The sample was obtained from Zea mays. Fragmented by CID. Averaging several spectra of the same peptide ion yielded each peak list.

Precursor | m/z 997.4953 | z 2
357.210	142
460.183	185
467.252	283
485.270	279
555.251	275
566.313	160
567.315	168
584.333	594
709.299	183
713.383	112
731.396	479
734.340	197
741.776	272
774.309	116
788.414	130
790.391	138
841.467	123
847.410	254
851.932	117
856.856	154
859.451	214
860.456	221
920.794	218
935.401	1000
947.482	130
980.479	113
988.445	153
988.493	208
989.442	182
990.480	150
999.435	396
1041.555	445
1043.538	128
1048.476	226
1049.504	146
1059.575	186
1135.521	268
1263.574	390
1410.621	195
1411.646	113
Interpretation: TALAQVFGASLPEC[Carbamidomethyl]C[Carbamidomethyl]ITR
ID confidence: high
Mods: carbamidomethylation on C14 and carbamidomethylation on C15 | Share of listed intensity explained: 65% | Backbone bonds with an ion: 9 of 17 | Residues whose order the peaks leave open: T1-A4, P12-E13, C14-R18
Marked peaks: {"y7+": 935.401, "b6+": 584.333, "b7+": 731.396, "b11-H2O+": 1041.555, "y11+": 1263.574, "b5-H2O+": 467.252, "b5+": 485.270, "y9+": 1135.521, "y8+": 1048.476, "b9+ iso1": 860.456, "b9+": 859.451, "p-H2O++": 988.493, "y12+": 1410.621, "b11+": 1059.575, "y5+": 709.299, "b6-NH3+": 567.315, "b6-H2O+": 566.313, "b4+": 357.210, "b8+": 788.414, "b9-H2O+": 841.467, "y12+ iso1": 1411.646, "b7-H2O+": 713.383}